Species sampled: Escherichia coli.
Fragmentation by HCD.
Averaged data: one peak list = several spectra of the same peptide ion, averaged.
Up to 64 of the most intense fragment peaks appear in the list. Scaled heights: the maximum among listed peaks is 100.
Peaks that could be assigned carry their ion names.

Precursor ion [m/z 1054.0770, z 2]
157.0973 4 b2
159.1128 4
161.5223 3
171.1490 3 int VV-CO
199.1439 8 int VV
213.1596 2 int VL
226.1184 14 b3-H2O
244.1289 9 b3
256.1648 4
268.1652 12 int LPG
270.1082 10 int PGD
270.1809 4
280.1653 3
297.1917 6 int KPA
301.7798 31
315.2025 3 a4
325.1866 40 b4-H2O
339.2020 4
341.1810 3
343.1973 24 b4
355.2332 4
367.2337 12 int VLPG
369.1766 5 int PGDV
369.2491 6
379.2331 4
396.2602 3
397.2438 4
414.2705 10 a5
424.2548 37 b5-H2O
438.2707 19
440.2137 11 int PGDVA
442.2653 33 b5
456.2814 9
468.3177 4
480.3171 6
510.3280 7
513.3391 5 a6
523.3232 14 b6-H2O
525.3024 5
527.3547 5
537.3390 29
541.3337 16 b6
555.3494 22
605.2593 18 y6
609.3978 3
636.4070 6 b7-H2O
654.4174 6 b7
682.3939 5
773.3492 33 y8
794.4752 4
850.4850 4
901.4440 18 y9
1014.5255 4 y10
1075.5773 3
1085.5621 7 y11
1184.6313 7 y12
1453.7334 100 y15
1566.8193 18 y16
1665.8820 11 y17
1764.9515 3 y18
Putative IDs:
  GVSVVVLPGDVALKPAPEGATM, very strong
Chemical formula: C94H159N23O29S
Bond coverage: 12 of 21
Protein match: Pyruvate dehydrogenase [ubiquinone] (poxB, P07003)
Protein positions: 153-174
Protein's organism: Escherichia coli
Order not shown by the fragments: G1-V2, P8-D10, P15-A16, P17-M22